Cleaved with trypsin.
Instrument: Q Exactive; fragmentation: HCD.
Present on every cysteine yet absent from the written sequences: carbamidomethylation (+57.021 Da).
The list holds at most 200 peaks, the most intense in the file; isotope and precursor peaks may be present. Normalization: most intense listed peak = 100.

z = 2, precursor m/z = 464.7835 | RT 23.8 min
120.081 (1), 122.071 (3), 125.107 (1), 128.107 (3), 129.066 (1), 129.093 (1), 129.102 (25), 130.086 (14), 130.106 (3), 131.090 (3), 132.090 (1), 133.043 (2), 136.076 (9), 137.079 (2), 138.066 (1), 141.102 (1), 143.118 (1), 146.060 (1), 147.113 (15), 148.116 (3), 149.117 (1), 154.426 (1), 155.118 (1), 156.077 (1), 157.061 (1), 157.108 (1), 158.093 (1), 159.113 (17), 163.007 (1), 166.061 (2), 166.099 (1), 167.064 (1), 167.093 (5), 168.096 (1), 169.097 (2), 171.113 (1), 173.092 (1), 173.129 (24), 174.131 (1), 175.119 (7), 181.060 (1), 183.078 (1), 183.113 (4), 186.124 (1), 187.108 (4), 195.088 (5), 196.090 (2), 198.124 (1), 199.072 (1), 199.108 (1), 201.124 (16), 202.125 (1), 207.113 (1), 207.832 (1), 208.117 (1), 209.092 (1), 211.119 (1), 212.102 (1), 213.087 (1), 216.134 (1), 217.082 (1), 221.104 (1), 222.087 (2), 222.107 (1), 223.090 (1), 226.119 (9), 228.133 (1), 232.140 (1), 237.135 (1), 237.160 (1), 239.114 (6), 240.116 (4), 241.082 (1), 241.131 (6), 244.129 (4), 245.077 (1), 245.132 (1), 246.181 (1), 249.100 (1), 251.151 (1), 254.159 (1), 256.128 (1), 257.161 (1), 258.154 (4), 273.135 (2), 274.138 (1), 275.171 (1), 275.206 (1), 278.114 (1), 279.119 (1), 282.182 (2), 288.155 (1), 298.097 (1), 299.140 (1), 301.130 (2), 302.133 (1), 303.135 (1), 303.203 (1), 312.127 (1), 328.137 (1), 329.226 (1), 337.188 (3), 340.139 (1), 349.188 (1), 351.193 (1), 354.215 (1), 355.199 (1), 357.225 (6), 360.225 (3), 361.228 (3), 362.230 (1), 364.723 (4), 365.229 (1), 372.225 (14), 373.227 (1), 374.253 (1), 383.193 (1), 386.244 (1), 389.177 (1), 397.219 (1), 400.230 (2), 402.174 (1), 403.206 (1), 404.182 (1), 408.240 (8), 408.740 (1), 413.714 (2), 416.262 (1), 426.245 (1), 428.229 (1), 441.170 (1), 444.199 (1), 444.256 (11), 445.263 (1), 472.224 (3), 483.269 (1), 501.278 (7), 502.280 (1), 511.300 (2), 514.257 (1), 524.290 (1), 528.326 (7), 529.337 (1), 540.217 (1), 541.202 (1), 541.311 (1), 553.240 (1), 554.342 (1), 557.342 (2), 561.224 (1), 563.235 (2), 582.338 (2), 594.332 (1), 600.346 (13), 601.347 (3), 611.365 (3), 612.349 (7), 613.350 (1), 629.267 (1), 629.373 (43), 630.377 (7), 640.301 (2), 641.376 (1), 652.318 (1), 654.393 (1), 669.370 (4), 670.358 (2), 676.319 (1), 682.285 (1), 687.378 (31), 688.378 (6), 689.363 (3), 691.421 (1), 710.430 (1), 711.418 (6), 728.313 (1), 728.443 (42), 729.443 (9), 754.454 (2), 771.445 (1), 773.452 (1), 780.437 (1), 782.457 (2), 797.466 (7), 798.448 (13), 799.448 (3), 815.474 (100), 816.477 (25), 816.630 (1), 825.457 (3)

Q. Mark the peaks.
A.
* 129.102 = y1-H2O
* 130.086 = y1-NH3
* 130.106 = y1-H2O isotope
* 131.090 = y1-NH3 isotope
* 147.113 = y1
* 148.116 = y1 isotope
* 159.113 = SV-CO internal
* 169.097 = SV-H2O internal
* 173.129 = a2
* 174.131 = a2 isotope
* 183.113 = b2-H2O
* 187.108 = SV internal
* 198.124 = PQ-CO internal
* 201.124 = b2
* 202.125 = b2 isotope
* 226.119 = PQ internal
* 254.159 = RP internal
* 257.161 = y2-H2O
* 258.154 = TR internal
* 275.171 = y2
* 282.182 = b3-H2O
* 288.155 = SVT internal
* 354.215 = y3-H2O
* 355.199 = y3-NH3
* 357.225 = VTR internal
* 364.723 = y6^2+
* 372.225 = y3
* 373.227 = y3 isotope
* 408.240 = y7^2+
* 408.740 = y7^2+ isotope
* 444.256 = SVTR internal
* 445.263 = SVTR internal isotope
* 483.269 = TRPQ internal
* 511.300 = y4-NH3
* 528.326 = y4
* 557.342 = b5
* 611.365 = y5-H2O
* 612.349 = y5-NH3
* 613.350 = y5-NH3 isotope
* 629.373 = y5
* 630.377 = y5 isotope
* 654.393 = b6
* 710.430 = y6-H2O
* 711.418 = y6-NH3
* 728.443 = y6
* 729.443 = y6 isotope
* 754.454 = a7
* 782.457 = b7
* 797.466 = y7-H2O
* 798.448 = y7-NH3
* 799.448 = y7-NH3 isotope
* 815.474 = y7
* 816.477 = y7 isotope

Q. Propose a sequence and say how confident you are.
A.
  ISVTRPQK, very high

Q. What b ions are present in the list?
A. b2, b5, b6 and b7.